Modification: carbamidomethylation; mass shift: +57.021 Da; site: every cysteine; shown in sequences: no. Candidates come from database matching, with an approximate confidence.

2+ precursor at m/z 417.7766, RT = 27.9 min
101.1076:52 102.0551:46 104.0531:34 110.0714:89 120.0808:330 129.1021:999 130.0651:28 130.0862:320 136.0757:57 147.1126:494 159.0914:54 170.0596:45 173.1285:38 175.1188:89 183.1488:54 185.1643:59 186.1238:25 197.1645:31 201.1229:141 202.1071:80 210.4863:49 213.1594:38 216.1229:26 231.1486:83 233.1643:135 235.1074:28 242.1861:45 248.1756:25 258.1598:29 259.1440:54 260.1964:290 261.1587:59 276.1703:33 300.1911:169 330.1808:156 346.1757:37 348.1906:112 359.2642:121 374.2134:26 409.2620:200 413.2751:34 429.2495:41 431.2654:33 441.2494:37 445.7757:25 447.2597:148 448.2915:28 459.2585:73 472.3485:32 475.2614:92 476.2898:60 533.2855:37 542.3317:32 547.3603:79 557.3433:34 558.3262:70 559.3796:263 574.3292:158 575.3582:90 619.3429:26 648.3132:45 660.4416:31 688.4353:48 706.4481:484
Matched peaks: 147.1126: y1 +K | 260.1964: y2 +L | 359.2642: y3 +V | 472.3485: y4 +I | 559.3796: y5 +S | 706.4481: y6 +F | 276.1703: b2 +KF | 476.2898: b4 +SI | 575.3582: b5 +V | 688.4353: b6 +L | 129.1021: y1-H2O | 130.0862: y1-NH3 | 242.1861: y2-H2O | 258.1598: b2-H2O | 259.1440: b2-NH3 | 346.1757: b3-NH3 | 459.2585: b4-NH3 | 557.3433: b5-H2O | 558.3262: b5-NH3 | 101.1076: a1 | 248.1756: a2 | 448.2915: a4 | 547.3603: a5 | 660.4416: a6 | 409.2620: precursor-NH3(2+) | 173.1285: int. SI-CO | 185.1643: int. IV-CO | 201.1229: int. SI | 213.1594: int. IV | 235.1074: int. FS | 300.1911: int. SIV | 330.1808: int. FSI-H2O | 348.1906: int. FSI | 413.2751: int. SIVL | 447.2597: int. FSIV | 120.0808: imm(F)
Sequence: KFSIVLK
Assignment confidence: very strong
PTMs: none | Molecular formula: C41H71N9O9 | Calculated monoisotopic mass: 833.5375 Da | Share of listed intensity explained: 77% | Cleavages seen: 6 of 6 | Protein match: Mucin-5AC-like (LOC116293413, A0A6P8HLS4) | Position in protein: 957-963 | Observed mass: 833.539 Da | Residues whose order the peaks leave open: none

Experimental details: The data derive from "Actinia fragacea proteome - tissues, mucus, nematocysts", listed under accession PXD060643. Sampled organism(s): Actinia fragacea. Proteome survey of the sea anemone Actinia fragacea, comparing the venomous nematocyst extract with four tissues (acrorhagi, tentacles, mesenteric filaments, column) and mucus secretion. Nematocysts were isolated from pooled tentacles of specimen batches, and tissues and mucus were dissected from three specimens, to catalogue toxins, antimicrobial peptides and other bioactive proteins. Experimental condition: extract: SDT buffer protein extract, trypsin digest. Protease: trypsin. For these measurements the instrument was Q Exactive HF.